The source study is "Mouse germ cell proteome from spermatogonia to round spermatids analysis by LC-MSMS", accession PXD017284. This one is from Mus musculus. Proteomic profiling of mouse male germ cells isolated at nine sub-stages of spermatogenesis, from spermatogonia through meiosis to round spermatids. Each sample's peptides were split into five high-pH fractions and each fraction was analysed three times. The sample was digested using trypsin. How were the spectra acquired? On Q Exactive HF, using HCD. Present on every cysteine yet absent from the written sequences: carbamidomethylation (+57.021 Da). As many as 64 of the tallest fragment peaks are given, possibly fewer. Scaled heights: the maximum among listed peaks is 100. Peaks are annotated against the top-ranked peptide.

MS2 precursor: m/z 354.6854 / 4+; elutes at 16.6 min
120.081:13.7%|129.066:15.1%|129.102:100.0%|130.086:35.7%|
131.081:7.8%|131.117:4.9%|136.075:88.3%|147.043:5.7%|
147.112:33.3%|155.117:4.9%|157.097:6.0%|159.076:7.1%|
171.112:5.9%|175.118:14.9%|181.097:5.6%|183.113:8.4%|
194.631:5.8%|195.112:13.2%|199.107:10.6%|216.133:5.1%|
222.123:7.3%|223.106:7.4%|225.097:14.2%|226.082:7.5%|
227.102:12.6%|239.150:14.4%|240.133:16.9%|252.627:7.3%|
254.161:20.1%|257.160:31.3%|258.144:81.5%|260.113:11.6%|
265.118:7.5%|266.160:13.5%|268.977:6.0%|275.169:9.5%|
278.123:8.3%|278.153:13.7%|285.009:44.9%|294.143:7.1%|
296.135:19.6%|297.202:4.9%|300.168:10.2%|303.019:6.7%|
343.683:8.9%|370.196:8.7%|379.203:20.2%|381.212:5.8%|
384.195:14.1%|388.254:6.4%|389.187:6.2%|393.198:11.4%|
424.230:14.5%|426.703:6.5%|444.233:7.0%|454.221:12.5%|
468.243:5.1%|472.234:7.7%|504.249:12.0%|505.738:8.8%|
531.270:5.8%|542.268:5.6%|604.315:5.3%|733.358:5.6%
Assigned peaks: 147.112: y1 +K, 275.169: y2 +Q, 388.254: y3 +L, 194.631: y3^2, 159.076: b2 +AS, 296.135: b3 +H, 424.230: b4 +K, 393.198: b7^2 +PTY, 129.102: y1-18, 130.086: y1-17, 257.160: y2-18, 258.144: y2-17, 389.187: y6-17^2, 278.123: b3-18, 504.249: b5-17, 604.315: b6-18, 384.195: b7-18^2, 505.738: b9-18^2, 131.081: a2, 171.112: int PT-28, 181.097: int PT-18, 199.107: int PT, 225.097: int SH, 265.118: int TY, 266.160: int HK, 136.075: Y immonium
Proposed sequence: ASHKPTYENLQK
Confidence in the match: almost certain
Other possibilities: nothing close
Modified residues: none
Calculated mass: 1414.7205 Da
Precursor error: -5.6 ppm
Explained intensity: 59%
Cleavages seen: 7 of 11
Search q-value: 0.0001
Organism: Mus musculus
Stretches of unproven order: A1-S2, P5-Y7, E8-N9